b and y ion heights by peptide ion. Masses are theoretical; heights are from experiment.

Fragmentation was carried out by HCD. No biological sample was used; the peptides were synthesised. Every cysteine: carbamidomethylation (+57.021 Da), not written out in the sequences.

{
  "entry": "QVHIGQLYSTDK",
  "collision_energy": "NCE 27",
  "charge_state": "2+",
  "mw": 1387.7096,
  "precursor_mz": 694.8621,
  "mz_values": [911.447, 1161.590, 1024.531, 365.193, 147.113, 613.283, 450.219, 262.140, 726.367, 363.187, 478.277, 854.425, 228.134, 630.833, 1242.611, 939.505, 535.299, 776.441],
  "intensity_values": [100, 65, 46, 36, 20, 20, 19, 15, 14, 11, 10, 9, 9, 8, 6, 5, 4, 3],
  "assignment": ["y8", "y10", "y9", "b3", "y1", "y5", "y4", "y2", "y6", "y3", "b4", "y7", "b2", "y11(2+)", "b11", "b8", "b5", "b7"]
}

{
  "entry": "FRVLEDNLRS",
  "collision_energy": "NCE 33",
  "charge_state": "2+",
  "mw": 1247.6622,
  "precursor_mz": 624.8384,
  "mz_values": [489.278, 760.399, 572.317, 945.500, 304.177, 846.432, 604.305, 874.442, 645.372, 733.348, 262.151, 987.526, 516.329, 551.304, 375.235, 403.245, 437.725, 494.267, 106.050, 380.703, 473.254, 423.719, 323.190],
  "intensity_values": [100, 70, 65, 41, 32, 30, 30, 26, 24, 23, 11, 11, 10, 10, 9, 8, 5, 3, 3, 2, 1, 1, 1],
  "assignment": ["y4", "b6", "b9(2+)", "y8", "b2", "y7", "y5", "b7", "b5", "y6", "y2", "b8", "b4", "y9(2+)", "y3", "b3", "b7(2+)", "b8(2+)", "y1", "b6(2+)", "y8(2+)", "y7(2+)", "b5(2+)"]
}

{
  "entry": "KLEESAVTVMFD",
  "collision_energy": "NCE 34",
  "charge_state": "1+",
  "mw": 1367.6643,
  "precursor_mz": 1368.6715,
  "mz_values": [757.409, 658.341, 858.457, 957.525, 371.229, 587.304, 500.271, 242.186, 1088.566, 281.113, 412.154],
  "intensity_values": [100, 80, 59, 43, 37, 32, 32, 17, 14, 9, 7],
  "assignment": ["b7", "b6", "b8", "b9", "b3", "b5", "b4", "b2", "b10", "y2", "y3"]
}

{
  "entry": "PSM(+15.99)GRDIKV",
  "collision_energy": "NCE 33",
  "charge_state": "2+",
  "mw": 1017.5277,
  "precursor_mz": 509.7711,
  "mz_values": [660.277, 921.482, 451.232, 246.181, 773.361, 185.092, 834.450, 330.642, 687.415, 118.086, 359.265, 901.456],
  "intensity_values": [100, 83, 79, 48, 40, 40, 37, 36, 35, 31, 29, 15],
  "assignment": ["b6", "y8", "b8(2+)", "y2", "b7", "b2", "y7", "b6(2+)", "y6", "y1", "y3", "b8"]
}

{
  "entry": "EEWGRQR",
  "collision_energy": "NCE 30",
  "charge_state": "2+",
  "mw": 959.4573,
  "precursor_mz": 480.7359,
  "mz_values": [351.693, 416.215, 175.119, 259.092, 303.178, 786.353, 658.294, 702.379, 258.654, 516.300],
  "intensity_values": [100, 58, 41, 19, 17, 11, 4, 4, 4, 4],
  "assignment": ["y5(2+)", "y6(2+)", "y1", "b2", "y2", "b6", "b5", "y5", "y4(2+)", "y4"]
}

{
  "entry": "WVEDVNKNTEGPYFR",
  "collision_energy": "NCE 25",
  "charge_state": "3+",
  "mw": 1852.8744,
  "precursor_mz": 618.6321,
  "mz_values": [784.871, 613.302, 834.405, 639.325, 286.155, 720.349, 768.367, 662.836, 582.303, 983.458, 869.415, 291.655, 320.166, 415.198, 629.293, 608.286, 543.764, 556.280, 530.225, 322.187, 435.211, 485.251, 766.854, 985.474, 492.233, 636.796, 493.241, 871.431, 175.119, 384.687],
  "intensity_values": [100, 35, 22, 22, 17, 16, 8, 7, 6, 5, 5, 4, 3, 2, 2, 2, 2, 1, 1, 1, 1, 1, 1, 1, 1, 1, 1, 1, 1, 1],
  "assignment": ["y13(2+)", "y10(2+)", "y14(2+)", "y5", "b2", "y12(2+)", "y6", "y11(2+)", "y4", "y8", "y7", "y4(2+)", "y5(2+)", "b3", "b5", "b10(2+)", "b9(2+)", "y9(2+)", "b4", "y2", "y7(2+)", "y3", "b13(2+)", "b8", "y8(2+)", "b11(2+)", "b8(2+)", "b7", "y1", "y6(2+)"]
}

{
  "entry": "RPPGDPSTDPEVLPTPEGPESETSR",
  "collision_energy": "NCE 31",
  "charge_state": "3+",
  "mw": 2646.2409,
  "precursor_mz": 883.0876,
  "mz_values": [1286.586, 923.422, 544.746, 523.262, 1088.485, 1149.517, 862.390, 575.262, 1361.670, 1248.585, 624.796, 805.369, 510.741, 643.797, 579.273, 681.338, 991.433, 462.215, 700.339, 1189.533, 1399.670, 808.395, 595.270, 363.199, 175.119, 707.347, 254.161, 708.316, 492.241, 403.188, 262.151, 1020.474, 1559.770, 431.699, 780.389, 354.177, 729.865, 620.315, 1197.551, 1498.738, 408.235],
  "intensity_values": [100, 76, 70, 63, 61, 47, 43, 31, 26, 22, 22, 14, 14, 14, 11, 11, 11, 11, 9, 8, 7, 7, 7, 5, 4, 4, 3, 3, 3, 2, 2, 2, 2, 2, 2, 1, 1, 1, 1, 1, 1],
  "assignment": ["y12", "b9", "y10(2+)", "b5", "y10", "b11", "y8", "b11(2+)", "b13", "b12", "b12(2+)", "y7", "b10(2+)", "y12(2+)", "y5", "b13(2+)", "y9", "b9(2+)", "y13(2+)", "y11", "y13", "b8", "y11(2+)", "y3", "y1", "b7", "b2", "y6", "y4", "y7(2+)", "y2", "b10", "b15", "y8(2+)", "b15(2+)", "b7(2+)", "b14(2+)", "b6", "y23(2+)", "y14", "b4"]
}

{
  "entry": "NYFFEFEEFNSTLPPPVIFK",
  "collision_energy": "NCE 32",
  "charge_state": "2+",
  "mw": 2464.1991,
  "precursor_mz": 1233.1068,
  "mz_values": [797.492, 425.182, 700.439, 278.114, 407.265, 294.181, 603.386, 910.576, 701.293, 1212.699, 848.361, 147.113, 1359.767, 572.250, 1011.624, 977.404, 1488.810, 1617.852],
  "intensity_values": [100, 25, 24, 12, 11, 9, 8, 5, 3, 3, 3, 3, 3, 2, 2, 2, 2, 2],
  "assignment": ["y7", "b3", "y6", "b2", "y3", "y2", "y5", "y8", "b5", "y11", "b6", "y1", "y12", "b4", "y9", "b7", "y13", "y14"]
}

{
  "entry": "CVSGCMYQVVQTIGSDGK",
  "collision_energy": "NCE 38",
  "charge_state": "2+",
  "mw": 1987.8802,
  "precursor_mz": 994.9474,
  "mz_values": [463.215, 204.134, 260.106, 677.346, 576.299, 319.161, 347.138, 904.473, 805.405, 406.193, 1003.542, 147.113],
  "intensity_values": [100, 52, 47, 45, 39, 31, 26, 25, 13, 13, 11, 9],
  "assignment": ["y5", "y2", "b2", "y7", "y6", "y3", "b3", "y9", "y8", "y4", "y10", "y1"]
}

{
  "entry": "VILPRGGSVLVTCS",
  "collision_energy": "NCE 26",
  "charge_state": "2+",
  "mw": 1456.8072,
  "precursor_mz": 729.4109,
  "mz_values": [367.128, 266.081, 1091.693, 213.160, 1192.741, 992.625, 496.816, 596.874, 546.350, 879.541, 1132.578, 466.197, 326.244, 440.274, 566.793, 1245.662, 623.335, 579.281, 780.473, 676.890, 579.398, 390.740, 693.441, 678.349, 106.050, 1035.525, 679.877, 636.419, 1358.746],
  "intensity_values": [100, 93, 60, 37, 27, 26, 18, 16, 15, 15, 14, 13, 11, 8, 7, 6, 5, 5, 3, 3, 1, 1, 1, 1, 1, 1, 1, 1, 1],
  "assignment": ["y3", "y2", "b11", "b2", "b12", "b10", "b10(2+)", "b12(2+)", "b11(2+)", "b9", "y11", "y4", "b3", "b9(2+)", "y11(2+)", "y12", "y12(2+)", "y5", "b8", "b13(2+)", "b5", "b8(2+)", "b7", "y6", "y1", "y10", "y13(2+)", "b6", "y13"]
}

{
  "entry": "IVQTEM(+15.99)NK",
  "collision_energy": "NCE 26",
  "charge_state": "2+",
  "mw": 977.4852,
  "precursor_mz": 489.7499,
  "mz_values": [766.340, 213.160, 638.281, 408.191, 147.113],
  "intensity_values": [100, 40, 40, 12, 8],
  "assignment": ["y6", "b2", "y5", "y3", "y1"]
}

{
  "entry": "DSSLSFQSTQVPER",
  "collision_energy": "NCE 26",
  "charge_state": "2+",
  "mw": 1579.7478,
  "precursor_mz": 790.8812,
  "mz_values": [401.214, 1178.580, 816.421, 944.480, 1091.548, 500.283, 729.389, 1180.548, 628.341, 290.098, 490.214, 403.182, 765.341, 175.119, 1081.480, 852.373, 637.283, 1291.664, 646.336, 203.066, 689.852, 304.162, 546.278, 589.794, 472.743, 953.421],
  "intensity_values": [100, 45, 42, 40, 31, 20, 15, 12, 10, 10, 9, 6, 5, 5, 4, 4, 3, 2, 2, 2, 1, 1, 1, 1, 1, 1],
  "assignment": ["y3", "y10", "y7", "y8", "y9", "y4", "y6", "b11", "y5", "b3", "b5", "b4", "b7", "y1", "b10", "b8", "b6", "y11", "y11(2+)", "b2", "y12(2+)", "y2", "y9(2+)", "y10(2+)", "y8(2+)", "b9"]
}

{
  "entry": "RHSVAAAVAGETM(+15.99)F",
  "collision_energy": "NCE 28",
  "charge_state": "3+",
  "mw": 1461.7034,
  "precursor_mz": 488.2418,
  "mz_values": [347.193, 693.379, 311.675, 166.086, 396.727, 622.342, 792.448, 313.122, 276.156, 432.246, 414.169, 551.305, 525.278, 460.757, 671.271, 575.802, 480.268, 863.485, 240.638, 600.233, 920.506, 649.320, 1049.549, 381.199, 770.339, 191.103, 294.167, 543.212],
  "intensity_values": [100, 92, 58, 48, 42, 35, 27, 27, 26, 25, 22, 20, 18, 16, 14, 13, 12, 10, 9, 5, 5, 5, 4, 3, 3, 2, 1, 1],
  "assignment": ["b7(2+)", "b7", "b6(2+)", "y1", "b8(2+)", "b6", "b8", "y2", "b5(2+)", "b9(2+)", "y3", "b5", "b11(2+)", "b10(2+)", "y6", "b12(2+)", "b4", "b9", "b4(2+)", "y5", "b10", "b13(2+)", "b11", "b3", "y7", "b3(2+)", "b2", "y4"]
}

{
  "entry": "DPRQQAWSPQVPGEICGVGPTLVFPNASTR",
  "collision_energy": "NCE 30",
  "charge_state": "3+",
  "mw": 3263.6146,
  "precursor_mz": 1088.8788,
  "mz_values": [1259.674, 645.331, 1293.633, 792.400, 986.501, 1202.653, 969.454, 891.468, 1415.764, 1575.795, 647.320, 882.422, 597.786, 1971.996, 175.119, 601.830, 1004.552, 1194.565, 1003.481, 1036.036, 363.199, 1358.743, 696.342, 1689.834, 630.341, 953.947, 313.156, 1105.600, 485.230],
  "intensity_values": [100, 93, 84, 82, 68, 57, 48, 38, 25, 24, 21, 21, 21, 18, 17, 14, 14, 13, 13, 12, 9, 9, 9, 8, 8, 8, 8, 7, 7],
  "assignment": ["y12", "y6", "b11", "y7", "y19(2+)", "y11", "b8", "y8", "y14", "y15", "b11(2+)", "b7", "b10(2+)", "y19", "y1", "y11(2+)", "y9", "b10", "b18(2+)", "y20(2+)", "y3", "y13", "b6", "b15", "y12(2+)", "b17(2+)", "b5(2+)", "y10", "b8(2+)"]
}